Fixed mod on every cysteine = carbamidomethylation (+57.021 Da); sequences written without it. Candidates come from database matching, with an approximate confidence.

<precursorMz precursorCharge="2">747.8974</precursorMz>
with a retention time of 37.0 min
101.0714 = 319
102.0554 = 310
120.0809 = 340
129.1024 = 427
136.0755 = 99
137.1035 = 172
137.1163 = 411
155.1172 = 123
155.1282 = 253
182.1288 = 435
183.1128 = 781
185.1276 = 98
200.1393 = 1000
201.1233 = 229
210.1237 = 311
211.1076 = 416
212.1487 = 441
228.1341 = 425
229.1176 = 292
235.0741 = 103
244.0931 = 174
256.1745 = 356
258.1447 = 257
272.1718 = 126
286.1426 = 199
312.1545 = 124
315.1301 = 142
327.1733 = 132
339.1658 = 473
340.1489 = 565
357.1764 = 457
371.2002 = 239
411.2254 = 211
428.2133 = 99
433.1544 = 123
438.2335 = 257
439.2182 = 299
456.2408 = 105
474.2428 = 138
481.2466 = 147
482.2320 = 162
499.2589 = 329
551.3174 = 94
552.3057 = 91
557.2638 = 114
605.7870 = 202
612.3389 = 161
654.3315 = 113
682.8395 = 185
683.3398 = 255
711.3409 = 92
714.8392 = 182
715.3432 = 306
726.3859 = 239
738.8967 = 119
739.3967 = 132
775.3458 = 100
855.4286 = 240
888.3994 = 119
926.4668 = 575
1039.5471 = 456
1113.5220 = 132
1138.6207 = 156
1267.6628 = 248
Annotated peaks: y1 = 155.1282 | y2 = 256.1745 | y3 = 371.2002 | y4 = 499.2589 | y5 = 612.3389 | y6 = 726.3859 | y7 = 855.4286 | y7^2 = 428.2133 | y8 = 926.4668 | y9 = 1039.5471 | y10 = 1138.6207 | y11 = 1267.6628 | b2 = 228.1341 | b3 = 357.1764 | b4 = 456.2408 | y1-H2O = 137.1163 | y4-H2O = 481.2466 | y4-NH3 = 482.2320 | b2-H2O = 210.1237 | b2-NH3 = 211.1076 | b3-H2O = 339.1658 | b3-NH3 = 340.1489 | b4-H2O = 438.2335 | b4-NH3 = 439.2182 | b5-H2O = 551.3174 | b5-NH3 = 552.3057 | a1 = 101.0714 | a2 = 200.1393 | prec-H2O^2 = 738.8967 | int. LA = 185.1276 | int. VE-CO = 201.1233 | int. VE = 229.1176 | int. EN = 244.0931 | int. AEN = 315.1301 | immonium E = 102.0554 | prec-H2O^2 M+1 = 739.3967
Matches:
1. QVEVLAENIQDTK(+8), 0.99
Modified residues: a heavy SILAC label on K13
Elemental formula: C57[13C]6H107N15[15N]2O24
Theoretical neutral mass: 1493.7817 Da
Precursor error: -1.0 ppm
Intensity explained: 63%
Cleavages seen: 11 of 12
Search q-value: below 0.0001
Protein's organism: Homo sapiens
Neutral mass: 1493.780 Da
Order not shown by the fragments: Q1-V2

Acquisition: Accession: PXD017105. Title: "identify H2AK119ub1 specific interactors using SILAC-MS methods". In terms of species, the sample is from Homo sapiens. Sample details: strain: HEK293T; material: nuclear extract pull-down; extract: mononucleosome pull-down, in-gel digest; bait: H2AK119ub1 mononucleosome and unmodified H2A mononucleosome mixed. The protease here was trypsin. Spectra were recorded on Q Exactive using HCD fragmentation.